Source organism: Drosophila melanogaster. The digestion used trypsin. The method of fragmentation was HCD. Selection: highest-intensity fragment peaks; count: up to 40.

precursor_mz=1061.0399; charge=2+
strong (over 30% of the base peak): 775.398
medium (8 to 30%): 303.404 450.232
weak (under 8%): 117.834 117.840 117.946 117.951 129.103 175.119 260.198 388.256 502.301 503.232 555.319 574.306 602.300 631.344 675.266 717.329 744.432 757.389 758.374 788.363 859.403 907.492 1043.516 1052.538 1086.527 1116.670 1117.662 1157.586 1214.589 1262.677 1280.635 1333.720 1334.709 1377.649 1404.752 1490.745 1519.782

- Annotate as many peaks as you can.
  129.103 -> y1-H2O, 260.198 -> y2, 388.256 -> y3, 502.301 -> y4, 503.232 -> b5, 574.306 -> a6, 602.300 -> b6, 631.344 -> y5, 717.329 -> b7, 744.432 -> y6, 788.363 -> b8, 859.403 -> b9, 907.492 -> y7, 1052.538 -> parent-NH3²⁺, 1086.527 -> b12, 1214.589 -> b13, 1262.677 -> y11, 1333.720 -> y12, 1377.649 -> b14, 1404.752 -> y13, 1490.745 -> b15, 1519.782 -> y14

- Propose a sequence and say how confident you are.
  KGMADVDAAGGIQYLENQLK
Chance of being right: 99%
Close rivals: none

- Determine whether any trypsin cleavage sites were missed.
  1 missed: after K1.